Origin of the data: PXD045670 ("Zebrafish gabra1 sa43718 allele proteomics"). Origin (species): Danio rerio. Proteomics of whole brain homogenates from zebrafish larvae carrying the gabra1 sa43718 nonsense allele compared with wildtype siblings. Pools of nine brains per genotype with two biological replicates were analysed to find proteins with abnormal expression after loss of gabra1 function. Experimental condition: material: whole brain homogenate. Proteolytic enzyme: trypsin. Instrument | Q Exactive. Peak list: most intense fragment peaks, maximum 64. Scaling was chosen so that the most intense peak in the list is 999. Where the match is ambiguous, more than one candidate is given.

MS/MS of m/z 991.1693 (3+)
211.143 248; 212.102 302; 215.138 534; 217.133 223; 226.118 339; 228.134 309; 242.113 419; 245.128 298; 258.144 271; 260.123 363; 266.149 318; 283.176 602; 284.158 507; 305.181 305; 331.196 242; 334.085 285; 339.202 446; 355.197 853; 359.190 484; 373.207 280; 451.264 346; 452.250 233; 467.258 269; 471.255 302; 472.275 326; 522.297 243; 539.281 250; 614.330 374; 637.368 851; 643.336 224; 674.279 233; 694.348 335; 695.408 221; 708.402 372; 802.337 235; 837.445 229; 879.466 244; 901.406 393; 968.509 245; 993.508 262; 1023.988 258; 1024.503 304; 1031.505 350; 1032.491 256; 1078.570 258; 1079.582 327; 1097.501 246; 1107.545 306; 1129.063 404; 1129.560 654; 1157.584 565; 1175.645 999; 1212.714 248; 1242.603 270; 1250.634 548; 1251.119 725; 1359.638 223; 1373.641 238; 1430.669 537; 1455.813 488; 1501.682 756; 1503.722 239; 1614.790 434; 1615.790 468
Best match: ITSAVWGPLGEFVIAGHENGEINQFSAK
Confidence in the match: confident, 99%
Not ruled out: n/a
Elemental formula: C135H203N35O41
Monoisotopic mass: 2970.4876 Da
Matched intensity: 43%
Bonds covered: 15 of 27
Organism: Danio rerio
Precursor neutral mass: 2970.486 Da
Peak assignments: y3 (305.181), y4 (452.250), y6 (694.348), y9 (993.508), y10 (1107.545), y12 (1373.641), y13 (1430.669), y14 (1501.682), y15 (1614.790), y19²⁺ (1023.988), y21²⁺ (1129.063), y22²⁺ (1157.584), y23²⁺ (1250.634), b2 (215.138), b4 (373.207), b5 (472.275), b3-H2O (284.158), b4-H2O (355.197), int TSA-H2O (242.113), int SAV (258.144), int TSA (260.123), int TSAV (359.190), y21²⁺+i (1129.560), y15+i (1615.790)